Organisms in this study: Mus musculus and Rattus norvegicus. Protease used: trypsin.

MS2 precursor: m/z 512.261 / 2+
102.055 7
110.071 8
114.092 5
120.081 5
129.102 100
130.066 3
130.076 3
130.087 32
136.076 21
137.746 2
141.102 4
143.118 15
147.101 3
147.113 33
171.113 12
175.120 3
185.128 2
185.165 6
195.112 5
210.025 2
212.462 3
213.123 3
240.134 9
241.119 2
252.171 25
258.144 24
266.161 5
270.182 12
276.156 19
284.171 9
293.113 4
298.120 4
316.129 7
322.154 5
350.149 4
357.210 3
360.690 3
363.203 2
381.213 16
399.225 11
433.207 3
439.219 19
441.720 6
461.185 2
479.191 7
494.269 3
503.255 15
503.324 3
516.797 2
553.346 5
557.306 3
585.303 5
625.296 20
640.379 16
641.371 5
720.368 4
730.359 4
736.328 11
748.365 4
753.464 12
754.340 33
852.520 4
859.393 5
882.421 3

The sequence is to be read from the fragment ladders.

Precursor m/z 512.261 at 2+ works out to 1022.507 Da neutral mass.

y fragments, read from the C-terminus, starting with one water and one proton (19.018):
y1 147.113: +128.095 = K
y2 276.156: +129.043 = E
y3 439.219: +163.063 = Y
y4 625.296: +186.077 = W
y5 754.340: +129.044 = E
Going from the last y ion to the whole peptide (MH+): 269.17 = a gap consistent with L/I + R

From the N-terminus, the b series, with one proton (1.007) as its origin:
b2 270.182: +269.175 = a gap consistent with L/I + R
b3 399.225: +129.043 = E
b4 585.303: +186.078 = W
b5 748.365: +163.062 = Y
Taking water and the last b ion from MH+ leaves 257.14 = a gap consistent with E + K, or R + T

That gives [gap 269.175]EWYEK; these steps do not settle the rest.

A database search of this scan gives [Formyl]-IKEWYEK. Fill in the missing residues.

Gap 269.175 -> [Formyl]-IK (269.174)
Peptide mass: 1022.507 Da (calculated).

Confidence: 85%
Peaks accounted for:
  147.11 y1
  276.16 y2
  439.22 y3
  625.30 y4
  754.34 y5
  441.72 y6 2+
  270.18 b2
  399.23 b3
  585.30 b4
  748.37 b5
  129.10 y1-H2O
  130.09 y1-NH3
  258.14 y2-H2O
  736.33 y5-H2O
  433.21 y6-NH3 2+
  252.17 b2-H2O
  381.21 b3-H2O
  730.36 b5-H2O
  859.39 b6-H2O
  114.09 a1
  557.31 a4
  720.37 a5
  503.26 precursor-H2O 2+
  293.11 int YE
  298.12 int EW-H2O
  316.13 int EW
  322.15 int WY-CO
  350.15 int WY
  461.19 int EWY-H2O
  479.19 int EWY
  102.06 Imm-E
  136.08 Imm-Y